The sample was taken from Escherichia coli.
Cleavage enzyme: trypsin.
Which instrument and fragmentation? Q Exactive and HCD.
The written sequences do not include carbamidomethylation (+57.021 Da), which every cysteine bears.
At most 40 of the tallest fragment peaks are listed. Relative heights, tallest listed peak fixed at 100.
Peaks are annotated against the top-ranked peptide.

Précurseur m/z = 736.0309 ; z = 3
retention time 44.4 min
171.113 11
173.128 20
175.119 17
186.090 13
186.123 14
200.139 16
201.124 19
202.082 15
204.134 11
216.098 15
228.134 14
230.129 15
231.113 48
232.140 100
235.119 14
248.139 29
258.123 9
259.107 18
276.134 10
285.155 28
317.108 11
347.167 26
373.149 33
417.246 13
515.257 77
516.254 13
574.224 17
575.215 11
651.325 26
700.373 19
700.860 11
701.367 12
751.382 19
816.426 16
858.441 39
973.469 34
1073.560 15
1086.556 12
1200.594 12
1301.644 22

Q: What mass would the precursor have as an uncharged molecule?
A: 2205.071 Da, found by subtracting 1.00728 from the m/z and multiplying the difference by 3.

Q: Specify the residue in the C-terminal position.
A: Arginine (R)

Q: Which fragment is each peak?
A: y1 = 175.119, y2 = 232.140, y3 = 347.167, y5 = 515.257, y7 = 700.373, y9 = 858.441, y10 = 973.469, y11 = 1086.556, y12 = 1200.594, y13 = 1301.644, y13(2+) = 651.325, y14(2+) = 700.860, y15(2+) = 751.382, b2 = 276.134, b2-18 = 258.123, b2-17 = 259.107, b3-17 = 373.149, b5-18 = 574.224, b5-17 = 575.215, a2 = 248.139, int TV-28 = 173.128, int GK = 186.123, int NL-28 = 200.139, int TV = 201.124, int NS = 202.082, int TN = 216.098, int NL = 228.134, int NSD = 317.108, y14(2+) 13C = 701.367

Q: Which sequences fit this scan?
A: QFNSDITVTNLDGTGKPAN[+0.9840]GR
Posterior probability: 0.99
Other contenders: none

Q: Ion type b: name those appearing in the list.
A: b2.

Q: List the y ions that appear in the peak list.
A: y1, y2, y3, y5, y7, y9, y10, y11, y12, y13, y14 and y15.